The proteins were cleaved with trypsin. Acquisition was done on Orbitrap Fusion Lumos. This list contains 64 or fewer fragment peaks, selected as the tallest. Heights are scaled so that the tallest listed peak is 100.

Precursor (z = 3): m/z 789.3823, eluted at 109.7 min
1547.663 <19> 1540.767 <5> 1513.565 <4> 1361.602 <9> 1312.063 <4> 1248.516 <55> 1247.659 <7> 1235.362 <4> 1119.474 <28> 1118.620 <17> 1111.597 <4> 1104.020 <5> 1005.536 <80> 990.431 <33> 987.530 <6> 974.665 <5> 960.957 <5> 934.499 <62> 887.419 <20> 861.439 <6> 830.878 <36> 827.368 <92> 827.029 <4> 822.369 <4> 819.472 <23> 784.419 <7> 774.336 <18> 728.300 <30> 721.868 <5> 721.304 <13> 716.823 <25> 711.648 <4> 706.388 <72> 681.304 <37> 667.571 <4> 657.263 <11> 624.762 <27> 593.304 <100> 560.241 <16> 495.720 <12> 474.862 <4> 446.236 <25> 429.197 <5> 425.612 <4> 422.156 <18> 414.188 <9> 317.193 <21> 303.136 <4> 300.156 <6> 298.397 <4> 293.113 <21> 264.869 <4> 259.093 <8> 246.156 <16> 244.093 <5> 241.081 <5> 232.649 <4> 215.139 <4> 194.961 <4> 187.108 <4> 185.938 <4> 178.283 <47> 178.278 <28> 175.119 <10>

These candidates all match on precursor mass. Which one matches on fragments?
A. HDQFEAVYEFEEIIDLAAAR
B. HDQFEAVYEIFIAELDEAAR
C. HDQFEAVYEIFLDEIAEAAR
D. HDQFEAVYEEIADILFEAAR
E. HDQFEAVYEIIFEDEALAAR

Candidate D. Matching b and y ions: 12 for A, 15 for B, 15 for C, 29 for D and 12 for E.

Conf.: 0.99
Peak labels: {"175.12": "y1", "241.08": "int EE-H2O", "244.09": "int DQ", "246.16": "y2", "259.09": "int EE", "293.11": "int YE", "300.16": "int EAV", "317.19": "y3", "414.19": "b7²⁺", "422.16": "int YEE", "429.20": "int EIAD", "446.24": "y4", "495.72": "b8²⁺", "560.24": "b9²⁺", "593.30": "y5", "624.76": "b10²⁺", "657.26": "b5", "681.30": "b11²⁺", "706.39": "y6", "716.82": "b12²⁺", "728.30": "b6", "774.34": "b13²⁺", "819.47": "y7", "822.37": "b14-NH3²⁺", "827.37": "b7", "830.88": "b14²⁺", "887.42": "b15²⁺", "934.50": "y8", "960.96": "b16²⁺", "987.53": "y9-H2O", "990.43": "b8", "1005.54": "y9", "1118.62": "y10", "1119.47": "b9", "1247.66": "y11", "1248.52": "b10", "1361.60": "b11", "1547.66": "b13"}